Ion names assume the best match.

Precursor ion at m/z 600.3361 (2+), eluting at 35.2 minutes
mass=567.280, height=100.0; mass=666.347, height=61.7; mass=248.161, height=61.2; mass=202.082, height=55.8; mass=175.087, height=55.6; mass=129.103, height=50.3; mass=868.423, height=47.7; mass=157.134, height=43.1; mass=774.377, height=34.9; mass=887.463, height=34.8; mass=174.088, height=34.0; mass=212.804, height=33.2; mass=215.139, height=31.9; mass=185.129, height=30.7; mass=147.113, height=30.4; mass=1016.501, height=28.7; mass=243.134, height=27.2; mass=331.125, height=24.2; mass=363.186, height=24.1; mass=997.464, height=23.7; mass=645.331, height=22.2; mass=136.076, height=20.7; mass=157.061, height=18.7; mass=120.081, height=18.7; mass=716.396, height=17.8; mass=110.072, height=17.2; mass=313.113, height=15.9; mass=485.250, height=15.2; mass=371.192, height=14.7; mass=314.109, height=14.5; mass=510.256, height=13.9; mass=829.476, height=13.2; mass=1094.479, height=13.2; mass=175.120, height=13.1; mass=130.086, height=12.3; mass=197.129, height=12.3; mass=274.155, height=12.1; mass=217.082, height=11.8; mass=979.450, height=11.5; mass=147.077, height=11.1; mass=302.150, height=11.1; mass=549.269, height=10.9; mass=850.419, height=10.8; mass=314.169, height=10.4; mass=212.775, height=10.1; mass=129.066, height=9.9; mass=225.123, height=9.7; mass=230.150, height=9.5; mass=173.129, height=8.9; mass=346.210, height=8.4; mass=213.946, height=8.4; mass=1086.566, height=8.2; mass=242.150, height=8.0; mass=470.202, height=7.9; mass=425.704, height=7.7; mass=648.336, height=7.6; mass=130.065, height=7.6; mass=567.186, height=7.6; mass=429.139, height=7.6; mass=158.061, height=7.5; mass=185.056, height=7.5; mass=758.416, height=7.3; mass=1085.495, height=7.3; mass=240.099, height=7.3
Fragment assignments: y1-H2O 129.103, y1-NH3 130.086, y1 147.113, a2 215.139, b2-H2O 225.123, b2 243.134, y3 346.210, b3 371.192, y6 716.396, y7 829.476, y9 1086.566
Shortlist:
- LEQLEQLAQK	90%
PTMs: none | Calculated monoisotopic mass: 1198.6558 Da | Matched intensity: 17% | Bonds covered: 6 of 9 | Protein: Spectrin beta chain, non-erythrocytic 5 isoform X1 (sptbn5, A0AB32T6Z4) | Residues: 390-399 | Residues the ladder does not order: E5-L7, A8-Q9

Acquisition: The sample originates from Danio rerio. Recorded for this sample: material: gastrointestinal tract. Proteins were proteolysed with trypsin. Acquisition details: instrument Q Exactive HF, fragmentation HCD.